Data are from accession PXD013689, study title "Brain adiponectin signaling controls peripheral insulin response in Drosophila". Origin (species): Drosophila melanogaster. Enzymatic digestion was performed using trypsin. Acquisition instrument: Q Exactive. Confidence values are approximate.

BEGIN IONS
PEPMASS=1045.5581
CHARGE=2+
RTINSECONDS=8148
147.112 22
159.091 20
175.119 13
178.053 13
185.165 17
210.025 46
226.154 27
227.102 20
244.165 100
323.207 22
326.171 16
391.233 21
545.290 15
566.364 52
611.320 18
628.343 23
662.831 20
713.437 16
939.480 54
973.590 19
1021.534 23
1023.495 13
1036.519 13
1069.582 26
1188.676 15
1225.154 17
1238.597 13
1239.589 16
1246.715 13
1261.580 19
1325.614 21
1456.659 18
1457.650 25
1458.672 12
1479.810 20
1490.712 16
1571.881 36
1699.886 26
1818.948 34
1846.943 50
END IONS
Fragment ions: y2 = 244.165 | y16(2+) = 939.480 | b16 = 1846.943 | a16 = 1818.948 | y2-H2O = 226.154 | b9 = 1069.582 | b15 = 1699.886 | y9 = 1021.534 | y1 = 147.112 | y3 = 391.233 | b13 = 1479.810 | y5 = 611.320 | a2 = 185.165 | internal DPI = 326.171
Candidate sequences:
1. VLPFNNLRDPIAEGYFPK | highly likely
Modified residues: none; Calculated mass: 2089.0997 Da; Precursor error: +0.9 ppm; Explained intensity: 46%; Bonds covered: 6 of 17; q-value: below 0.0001